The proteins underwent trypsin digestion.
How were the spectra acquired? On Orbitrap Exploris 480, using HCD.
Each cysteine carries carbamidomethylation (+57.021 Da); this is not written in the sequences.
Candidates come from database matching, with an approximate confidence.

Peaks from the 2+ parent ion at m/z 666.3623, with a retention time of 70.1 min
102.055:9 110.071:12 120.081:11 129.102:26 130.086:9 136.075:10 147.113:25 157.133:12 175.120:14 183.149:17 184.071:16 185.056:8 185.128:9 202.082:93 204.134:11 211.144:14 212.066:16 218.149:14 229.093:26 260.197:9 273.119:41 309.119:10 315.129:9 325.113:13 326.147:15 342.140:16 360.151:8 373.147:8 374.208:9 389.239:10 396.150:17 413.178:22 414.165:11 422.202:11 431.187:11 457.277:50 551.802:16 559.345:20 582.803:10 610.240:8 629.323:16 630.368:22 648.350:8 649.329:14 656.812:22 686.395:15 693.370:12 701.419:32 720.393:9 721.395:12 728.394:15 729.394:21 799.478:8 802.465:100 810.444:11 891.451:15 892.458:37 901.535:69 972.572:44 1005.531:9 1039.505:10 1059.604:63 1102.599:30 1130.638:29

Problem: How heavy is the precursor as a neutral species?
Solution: 1330.710 Da, i.e. (m/z − 1.00728) × 2.

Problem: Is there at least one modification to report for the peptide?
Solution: None to report.

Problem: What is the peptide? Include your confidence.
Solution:
1. SNASAVTAAGIELK - high

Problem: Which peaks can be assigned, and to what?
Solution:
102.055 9 immonium E
110.071 12 ?
120.081 11 ?
129.102 26 y_1-18
130.086 9 y_1-17
136.075 10 ?
147.113 25 y_1
157.133 12 ?
175.120 14 ?
183.149 17 ?
184.071 16 b_2-18
185.056 8 b_2-17
185.128 9 ?
202.082 93 b_2
204.134 11 ?
211.144 14 ?
212.066 16 ?
218.149 14 ?
229.093 26 ?
260.197 9 y_2
273.119 41 b_3
309.119 10 ?
315.129 9 ?
325.113 13 ?
326.147 15 ?
342.140 16 b_4-18
360.151 8 b_4
373.147 8 ?
374.208 9 ?
389.239 10 y_3
396.150 17 ?
413.178 22 b_5-18
414.165 11 b_5-17
422.202 11 ?
431.187 11 b_5
457.277 50 ?
551.802 16 ?
559.345 20 y_5
582.803 10 ?
610.240 8 ?
629.323 16 ?
630.368 22 ?
648.350 8 ?
649.329 14 ?
656.812 22 ?
686.395 15 ?
693.370 12 ?
701.419 32 y_7
720.393 9 ?
721.395 12 ?
728.394 15 ?
729.394 21 ?
799.478 8 ?
802.465 100 y_8
810.444 11 ?
891.451 15 ?
892.458 37 ?
901.535 69 y_9
972.572 44 y_10
1005.531 9 ?
1039.505 10 ?
1059.604 63 y_11
1102.599 30 ?
1130.638 29 y_12
Another precursor seems to contribute: NNPLYVGDPGVGK [z=2] - y_2 204.134, b_2 229.093, b_3 326.147, y_5 457.277, y_7 629.323, y_8 728.394, y_9 891.451